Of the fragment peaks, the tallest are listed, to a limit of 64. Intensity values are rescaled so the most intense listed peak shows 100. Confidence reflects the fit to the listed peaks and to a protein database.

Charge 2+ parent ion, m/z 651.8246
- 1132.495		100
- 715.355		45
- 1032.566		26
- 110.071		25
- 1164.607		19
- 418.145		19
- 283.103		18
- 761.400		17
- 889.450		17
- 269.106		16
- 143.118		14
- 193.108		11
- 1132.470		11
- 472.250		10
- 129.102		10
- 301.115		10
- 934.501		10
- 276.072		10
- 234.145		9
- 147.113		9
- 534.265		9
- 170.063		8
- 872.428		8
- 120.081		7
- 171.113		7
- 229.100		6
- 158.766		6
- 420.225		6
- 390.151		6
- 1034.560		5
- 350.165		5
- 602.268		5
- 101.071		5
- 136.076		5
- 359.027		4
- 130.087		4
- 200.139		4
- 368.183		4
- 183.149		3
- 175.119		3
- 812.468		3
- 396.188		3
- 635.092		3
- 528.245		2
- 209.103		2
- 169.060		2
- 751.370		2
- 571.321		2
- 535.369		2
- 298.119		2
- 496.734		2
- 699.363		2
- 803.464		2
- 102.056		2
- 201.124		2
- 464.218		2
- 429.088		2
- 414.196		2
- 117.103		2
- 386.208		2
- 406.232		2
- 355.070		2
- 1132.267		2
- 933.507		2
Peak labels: 283.103 -> b3-H2O+ | 761.400 -> y6+ | 889.450 -> y7+ | 129.102 -> y1-H2O+ | 301.115 -> b3+ | 234.145 -> y2+ | 147.113 -> y1+ | 534.265 -> y4+ | 872.428 -> y7-NH3+ | 420.225 -> y3+ | 101.071 -> immonium Q | 130.087 -> y1-NH3+ | 396.188 -> b4-H2O+ | 169.060 -> b2-H2O+ | 751.370 -> b7-H2O+ | 102.056 -> a1+ | 414.196 -> b4+
Putative IDs:
1. EGNLQNLNWSK, very strong
Formula: C56H87N17O19
Calculated mass: 1301.6364 Da
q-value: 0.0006
From protein: Transmembrane protein 131-like (TMEM131L, A2VDJ0)
Location: 1203-1213
Species: Homo sapiens
Order not shown by the fragments: E1-N3, N6-L7

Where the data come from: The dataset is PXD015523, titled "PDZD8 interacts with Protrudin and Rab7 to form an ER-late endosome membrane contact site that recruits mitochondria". Species: Homo sapiens. The proteins underwent trypsin digestion. The experiment used Q Exactive Plus as its mass spectrometer. Peaks come from MaxQuant's processed lists, in which most multiply charged fragments are given as 1+.